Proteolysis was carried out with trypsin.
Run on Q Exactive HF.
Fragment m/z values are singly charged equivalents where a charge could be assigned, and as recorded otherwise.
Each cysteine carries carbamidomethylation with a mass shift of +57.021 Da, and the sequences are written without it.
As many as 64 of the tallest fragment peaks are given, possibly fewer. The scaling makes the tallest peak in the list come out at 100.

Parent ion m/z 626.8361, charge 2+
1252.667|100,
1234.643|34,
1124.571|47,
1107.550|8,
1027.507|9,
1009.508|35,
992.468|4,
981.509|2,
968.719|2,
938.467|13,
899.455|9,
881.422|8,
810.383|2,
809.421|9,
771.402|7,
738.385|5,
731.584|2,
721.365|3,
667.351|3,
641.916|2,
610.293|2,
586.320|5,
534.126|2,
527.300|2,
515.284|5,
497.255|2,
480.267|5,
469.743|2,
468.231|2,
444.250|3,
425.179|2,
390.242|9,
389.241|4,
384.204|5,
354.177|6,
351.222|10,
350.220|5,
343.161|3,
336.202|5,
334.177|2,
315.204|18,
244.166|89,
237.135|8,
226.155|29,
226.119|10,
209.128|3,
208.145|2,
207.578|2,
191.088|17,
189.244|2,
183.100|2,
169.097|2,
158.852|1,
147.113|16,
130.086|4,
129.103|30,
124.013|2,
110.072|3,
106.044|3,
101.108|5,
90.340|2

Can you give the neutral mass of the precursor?
Result 1251.658 Da; calc: (m/z − 1.00728) × 2.

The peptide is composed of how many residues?
It has 12 residues.

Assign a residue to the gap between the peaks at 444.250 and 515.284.
The gap comes to 71.034. The residue that fits is alanine (A), residue mass 71.037.

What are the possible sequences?
KPQQNAAAEAPK
Certainty: very high

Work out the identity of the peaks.
101.108 is a1 | 129.103 is y1-H2O | 130.086 is y1-NH3 | 147.113 is y1 | 169.097 is internal-AP | 208.145 is b2-H2O | 209.128 is b2-NH3 | 226.119 is internal-PQ | 226.155 is b2 | 244.166 is y2 | 315.204 is y3 | 334.177 is b6^2 | 336.202 is b3-H2O | 343.161 is internal-AAAE | 354.177 is internal-PQQ | 444.250 is y4 | 469.743 is b9^2 | 515.284 is y5 | 586.320 is y6 | 610.293 is internal-PQQNAA | 667.351 is b6 | 721.365 is b7-NH3 | 738.385 is b7 | 771.402 is y8 | 809.421 is b8 | 899.455 is y9 | 938.467 is b9 | 981.509 is a10 | 992.468 is b10-NH3 | 1009.508 is b10 | 1027.507 is y10 | 1107.550 is y11-NH3 | 1124.571 is y11 | 1252.667 is parent

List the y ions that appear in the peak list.
y1, y2, y3, y4, y5, y6, y8, y9, y10 and y11.

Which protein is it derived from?
Small ribosomal subunit protein uS3 (rpsC, A0ABY3Z3K2), residues 247 to 258.

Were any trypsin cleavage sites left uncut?
No missed sites.

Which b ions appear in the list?
b2, b6, b7, b8, b9 and b10.